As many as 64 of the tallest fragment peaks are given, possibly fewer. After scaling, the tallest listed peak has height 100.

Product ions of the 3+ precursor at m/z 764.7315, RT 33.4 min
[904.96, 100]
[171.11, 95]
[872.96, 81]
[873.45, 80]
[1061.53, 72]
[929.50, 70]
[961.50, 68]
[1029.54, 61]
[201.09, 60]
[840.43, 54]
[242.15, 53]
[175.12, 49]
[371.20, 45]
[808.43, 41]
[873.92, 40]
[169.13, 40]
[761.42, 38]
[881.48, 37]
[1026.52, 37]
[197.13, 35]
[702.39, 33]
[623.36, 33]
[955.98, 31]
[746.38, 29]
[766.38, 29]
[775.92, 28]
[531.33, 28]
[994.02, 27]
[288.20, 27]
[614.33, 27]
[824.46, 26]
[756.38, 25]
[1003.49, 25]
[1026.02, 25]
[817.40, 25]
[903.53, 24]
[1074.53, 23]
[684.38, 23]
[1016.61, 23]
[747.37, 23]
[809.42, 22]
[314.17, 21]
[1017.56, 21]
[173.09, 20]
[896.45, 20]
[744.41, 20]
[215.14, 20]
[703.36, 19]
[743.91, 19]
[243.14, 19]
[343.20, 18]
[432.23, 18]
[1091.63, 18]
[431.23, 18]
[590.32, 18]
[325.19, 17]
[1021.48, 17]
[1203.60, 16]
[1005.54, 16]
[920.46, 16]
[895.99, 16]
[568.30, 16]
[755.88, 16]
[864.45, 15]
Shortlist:
  AVAEIEEM[Oxidation]C[Carbamidomethyl]NILK[Methyl]TEGVTVR (confidence 0.90)
Calculated monoisotopic mass: 2291.1501 Da; Intensity explained: 52%; Bonds covered: 12 of 19; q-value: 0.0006; Protein: Glycine amidinotransferase, mitochondrial (GATM, P50440); Species: Homo sapiens; Neutral mass: 2291.173 Da; Order not shown by the fragments: A1-V2, C9-I11, T14-E15, G16-V19
Assigned peaks: 171.11 b2, 175.12 y1, 242.15 b3, 314.17 int(AEI), 343.20 a4, 371.20 b4, 531.33 y5, 702.39 y12 2+, 743.91 y13-CH4SO 2+, 744.41 y7-NH3, 761.42 y7, 766.38 b13 2+, 775.92 y13 2+, 808.43 y14-CH4SO 2+, 840.43 y14 2+, 896.45 y15-NH3 2+, 903.53 y8, 904.96 y15 2+, 929.50 y16-CH4SO 2+, 961.50 y16 2+, 994.02 y17-CH4SO 2+, 1016.61 y9, 1026.02 y17 2+, 1026.52 y17 2+ iso1, 1029.54 y18-CH4SO 2+, 1061.53 y18 2+

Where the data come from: The specimen is from Homo sapiens. Recorded for this sample: material: kidney biopsy, formalin-fixed paraffin-embedded; clinical group: focal segmental glomerulosclerosis (children). The sample was digested using trypsin. Note that the data were acquired on Q Exactive HF with HCD fragmentation.